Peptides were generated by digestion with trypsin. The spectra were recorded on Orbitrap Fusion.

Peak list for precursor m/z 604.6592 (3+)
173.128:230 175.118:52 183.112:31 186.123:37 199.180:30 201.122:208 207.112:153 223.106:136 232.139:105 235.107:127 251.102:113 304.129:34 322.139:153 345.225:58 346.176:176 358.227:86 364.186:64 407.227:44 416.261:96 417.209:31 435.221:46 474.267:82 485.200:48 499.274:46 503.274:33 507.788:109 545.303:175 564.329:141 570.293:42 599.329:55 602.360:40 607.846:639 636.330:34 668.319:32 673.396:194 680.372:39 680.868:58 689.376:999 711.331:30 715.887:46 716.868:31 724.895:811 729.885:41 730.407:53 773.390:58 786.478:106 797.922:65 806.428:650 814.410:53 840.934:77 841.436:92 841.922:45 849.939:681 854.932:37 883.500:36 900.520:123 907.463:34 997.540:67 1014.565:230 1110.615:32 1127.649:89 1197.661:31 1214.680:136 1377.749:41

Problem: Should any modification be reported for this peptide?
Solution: Nope.

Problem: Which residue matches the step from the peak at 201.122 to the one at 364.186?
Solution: The match is tyrosine (Y): gap 163.064, residue mass 163.063.

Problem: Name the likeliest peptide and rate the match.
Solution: ISYAYSLNNLKEALGR (confidence 0.99)

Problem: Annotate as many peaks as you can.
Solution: 173.128 -> a2 | 175.118 -> y1 | 183.112 -> b2-H2O | 201.122 -> b2 | 207.112 -> int(YA-CO) | 223.106 -> int(SY-CO) | 232.139 -> y2 | 235.107 -> int(YA) | 251.102 -> int(SY) | 304.129 -> int(SYA-H2O) | 322.139 -> int(SYA) | 345.225 -> y3 | 346.176 -> b3-H2O | 364.186 -> b3 | 407.227 -> a4 | 416.261 -> y4 | 417.209 -> b4-H2O | 435.221 -> b4 | 485.200 -> int(SYAY) | 499.274 -> y9-NH3²⁺ | 507.788 -> y9²⁺ | 545.303 -> y5 | 564.329 -> y10²⁺ | 599.329 -> y11-NH3²⁺ | 607.846 -> y11²⁺ | 673.396 -> y6 | 680.372 -> y12-H2O²⁺ | 680.868 -> y12-NH3²⁺ | 689.376 -> y12²⁺ | 715.887 -> y13-H2O²⁺ | 724.895 -> y13²⁺ | 786.478 -> y7 | 797.922 -> y14-NH3²⁺ | 806.428 -> y14²⁺ | 840.934 -> y15-H2O²⁺ | 841.436 -> y15-NH3²⁺ | 849.939 -> y15²⁺ | 883.500 -> y8-NH3 | 900.520 -> y8 | 997.540 -> y9-NH3 | 1014.565 -> y9 | 1110.615 -> y10-NH3 | 1127.649 -> y10 | 1197.661 -> y11-NH3 | 1214.680 -> y11 | 1377.749 -> y12